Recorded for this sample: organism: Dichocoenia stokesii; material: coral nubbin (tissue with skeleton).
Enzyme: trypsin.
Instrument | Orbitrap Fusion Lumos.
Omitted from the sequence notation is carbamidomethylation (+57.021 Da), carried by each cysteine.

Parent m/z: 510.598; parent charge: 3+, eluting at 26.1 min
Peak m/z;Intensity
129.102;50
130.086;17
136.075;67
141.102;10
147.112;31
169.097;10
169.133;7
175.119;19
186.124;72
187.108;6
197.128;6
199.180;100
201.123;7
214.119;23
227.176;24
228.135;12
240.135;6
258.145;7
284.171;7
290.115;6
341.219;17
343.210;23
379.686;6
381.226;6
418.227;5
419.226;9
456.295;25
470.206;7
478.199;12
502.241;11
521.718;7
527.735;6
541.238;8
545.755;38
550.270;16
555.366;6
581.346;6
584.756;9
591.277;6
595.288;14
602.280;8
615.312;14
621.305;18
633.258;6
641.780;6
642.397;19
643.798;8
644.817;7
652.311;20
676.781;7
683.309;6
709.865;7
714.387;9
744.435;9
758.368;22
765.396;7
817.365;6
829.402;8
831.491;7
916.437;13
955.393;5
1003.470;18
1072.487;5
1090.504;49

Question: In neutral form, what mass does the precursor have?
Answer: Neutral mass: 1528.772 Da; formula: (m/z − 1.00728) × 3.

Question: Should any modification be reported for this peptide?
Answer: None.

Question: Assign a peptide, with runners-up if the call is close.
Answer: {"IINVSSSAHAMGSQK": 0.99}

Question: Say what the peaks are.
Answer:
147.112 → y1 +K
419.226 → y4 +GSQ
550.270 → y5 +M
621.305 → y6 +A
758.368 → y7 +H
379.686 → y7²⁺
829.402 → y8 +A
916.437 → y9 +S
1003.470 → y10 +S
502.241 → y10²⁺
1090.504 → y11 +S
545.755 → y11²⁺
595.288 → y12²⁺ +V
652.311 → y13²⁺ +N
227.176 → b2 +II
341.219 → b3 +N
129.102 → y1-H2O
130.086 → y1-NH3
258.145 → y2-NH3
1072.487 → y11-H2O
643.798 → y13-NH3²⁺
199.180 → a2
765.396 → parent²⁺
169.097 → int(VS-H2O)
186.124 → int(NV-CO)
187.108 → int(VS)
214.119 → int(NV)
228.135 → int(IN)

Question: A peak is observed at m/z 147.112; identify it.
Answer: The peak at m/z 147.112 is the ion y1, which here means the last residue (K), charge 1+.

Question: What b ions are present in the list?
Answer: b2 and b3.